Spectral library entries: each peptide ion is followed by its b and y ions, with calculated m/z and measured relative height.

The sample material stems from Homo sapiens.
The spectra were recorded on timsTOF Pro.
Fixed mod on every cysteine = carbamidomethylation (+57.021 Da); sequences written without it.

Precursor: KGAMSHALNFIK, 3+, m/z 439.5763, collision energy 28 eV
[306.65,100][b6^2] [342.17,92][b7^2] [407.27,78][y3] [475.23,35][b5] [521.31,80][y4] [612.29,80][b6] [683.33,58][b7] [705.43,35][y6] [796.41,72][b8] [842.49,48][y7]
[910.46,79][b9] [929.52,57][y8] [1057.52,47][b10]

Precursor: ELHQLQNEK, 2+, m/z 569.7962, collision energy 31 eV
[380.19,39][b3] [390.20,31][y3] [508.25,24][b4] [518.26,27][y4] [621.34,37][b5] [631.34,48][y5] [749.39,22][b6] [759.40,32][y6] [863.44,21][b7] [896.46,100][y7]
[992.48,25][b8] [1009.54,8][y8]

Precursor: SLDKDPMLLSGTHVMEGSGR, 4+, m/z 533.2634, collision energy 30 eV
[376.19,67][y4] [436.71,97][y8^2] [487.23,81][y9^2] [505.24,82][y5] [515.74,8][y10^2] [559.26,78][y11^2] [559.27,74][b5] [615.80,94][y12^2] [636.28,60][y6] [656.32,35][b6]
[735.35,100][y7] [787.37,60][b7] [872.40,52][y8] [900.45,34][b8] [1117.51,80][y11]

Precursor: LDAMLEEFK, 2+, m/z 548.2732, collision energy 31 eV
[229.12,85][b2] [300.16,92][b3] [423.22,55][y3] [552.27,40][y4] [665.35,100][y5] [796.39,66][y6] [867.43,28][y7] [982.46,39][y8]

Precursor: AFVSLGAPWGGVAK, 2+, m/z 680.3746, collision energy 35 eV
[714.39,52][y7] [743.41,7][b8] [785.43,8][y8] [842.45,98][y9] [955.54,100][y10] [1042.57,77][y11]